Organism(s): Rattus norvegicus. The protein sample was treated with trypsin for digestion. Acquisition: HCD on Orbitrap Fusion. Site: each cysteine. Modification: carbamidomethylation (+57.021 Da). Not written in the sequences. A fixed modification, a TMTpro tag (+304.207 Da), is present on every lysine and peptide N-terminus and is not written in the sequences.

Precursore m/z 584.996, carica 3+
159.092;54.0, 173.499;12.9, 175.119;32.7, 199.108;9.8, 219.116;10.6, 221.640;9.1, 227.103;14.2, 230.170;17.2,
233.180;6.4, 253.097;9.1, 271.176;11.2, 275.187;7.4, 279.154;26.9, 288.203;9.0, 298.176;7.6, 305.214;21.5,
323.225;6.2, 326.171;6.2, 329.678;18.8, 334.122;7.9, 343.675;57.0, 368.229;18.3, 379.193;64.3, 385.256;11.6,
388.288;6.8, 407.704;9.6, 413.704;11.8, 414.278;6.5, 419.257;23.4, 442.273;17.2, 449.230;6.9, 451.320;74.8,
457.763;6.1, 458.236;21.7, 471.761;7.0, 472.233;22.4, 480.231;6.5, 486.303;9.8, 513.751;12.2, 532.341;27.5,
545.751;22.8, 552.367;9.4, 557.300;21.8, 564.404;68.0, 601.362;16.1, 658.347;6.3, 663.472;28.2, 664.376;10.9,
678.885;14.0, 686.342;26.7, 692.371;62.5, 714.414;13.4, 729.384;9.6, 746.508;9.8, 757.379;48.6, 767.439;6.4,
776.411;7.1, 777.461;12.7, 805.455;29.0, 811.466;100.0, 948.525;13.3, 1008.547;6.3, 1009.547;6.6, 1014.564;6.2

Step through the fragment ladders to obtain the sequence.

The 3+ precursor ion, m/z 584.996, has neutral mass 1751.966 Da.

Starting from water plus a proton (19.018), the y series reads from the C-terminus:
y1 175.119: +156.101 = R
y2 288.203: +113.084 = L/I
y3 385.256: +97.053 = P
y4 486.303: +101.047 = T
y6 714.414: +228.111 = a mass that would fit D + L/I, or E + V, or M + P
y7 811.466: +97.052 = P
y8 948.525: +137.059 = H
MH+ minus the last y ion: 804.45 = a gap of unknown composition

b ions, from the N-terminus, starting at a proton (1.007):
b1 419.257: +418.250 = N with the terminal +304.21
b2 532.341: +113.084 = L/I
b3 692.371: +160.030 = C(+57.02)
b4 805.455: +113.084 = L/I

So far the sequence reads NLCLHP<gap 228.111>TPLR, with masses in place of the unread parts. L stands for leucine or isoleucine, which have the same mass.

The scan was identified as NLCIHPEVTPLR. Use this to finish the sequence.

The gap of 228.111 is EV, calculated 228.111.
Its calculated mass is 1751.968 Da, and the precursor gives 1751.966.

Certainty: 99%
Marked peaks: 811.466 [y7], 692.371 [b3], 175.119 [y1], 805.455 [b4], 532.341 [b2], 419.257 [b1], 305.214 [cleaved tag], 368.229 [y3-NH3], 714.414 [y6], 948.525 [y8], 777.461 [a4], 385.256 [y3], 271.176 [y2-NH3], 664.376 [a3], 486.303 [y4], 288.203 [y2], 298.176 [internal-VTP], 471.761 [b5++], 326.171 [internal-PEV]